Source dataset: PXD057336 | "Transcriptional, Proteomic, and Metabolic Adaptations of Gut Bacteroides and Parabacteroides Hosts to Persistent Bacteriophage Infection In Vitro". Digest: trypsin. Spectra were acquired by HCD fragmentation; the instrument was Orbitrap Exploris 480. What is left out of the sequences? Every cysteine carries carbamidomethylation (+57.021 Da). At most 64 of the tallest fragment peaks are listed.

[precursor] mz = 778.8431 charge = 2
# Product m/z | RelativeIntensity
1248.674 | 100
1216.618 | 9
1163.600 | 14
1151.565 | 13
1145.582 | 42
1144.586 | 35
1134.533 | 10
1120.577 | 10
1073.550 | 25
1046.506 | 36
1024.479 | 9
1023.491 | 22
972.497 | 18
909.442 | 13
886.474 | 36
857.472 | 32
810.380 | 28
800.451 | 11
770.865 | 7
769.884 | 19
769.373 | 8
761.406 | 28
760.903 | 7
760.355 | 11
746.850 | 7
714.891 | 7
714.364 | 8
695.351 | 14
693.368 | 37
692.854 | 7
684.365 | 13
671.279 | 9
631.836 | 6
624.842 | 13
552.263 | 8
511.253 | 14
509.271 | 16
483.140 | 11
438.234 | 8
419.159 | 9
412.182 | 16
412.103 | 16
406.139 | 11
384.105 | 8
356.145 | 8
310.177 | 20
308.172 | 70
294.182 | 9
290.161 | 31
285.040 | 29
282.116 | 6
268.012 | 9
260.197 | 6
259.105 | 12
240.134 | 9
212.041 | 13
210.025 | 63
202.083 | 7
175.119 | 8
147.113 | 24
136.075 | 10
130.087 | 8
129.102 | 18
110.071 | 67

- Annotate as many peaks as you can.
  y(1)-H2O = 129.10, y(1)-NH3 = 130.09, immonium Y = 136.08, y(1) = 147.11, b(3) = 259.11, y(2) = 310.18, b(4) = 406.14, y(3) = 438.23, y(4) = 509.27, y(5) = 695.35, precursor-CH4SO 2+ = 746.85, y(6) = 810.38, y(7) = 909.44, y(8) = 1023.49, y(9)-NH3 = 1134.53

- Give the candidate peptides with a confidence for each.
  SGNM(ox)QNVDWAQYK (0.99)

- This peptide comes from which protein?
  Succinate CoA transferase (EAJ06_06435, A0A4Q5HGH2, Bacteroides intestinalis), residues 486 to 498 (shared; other genes: 3).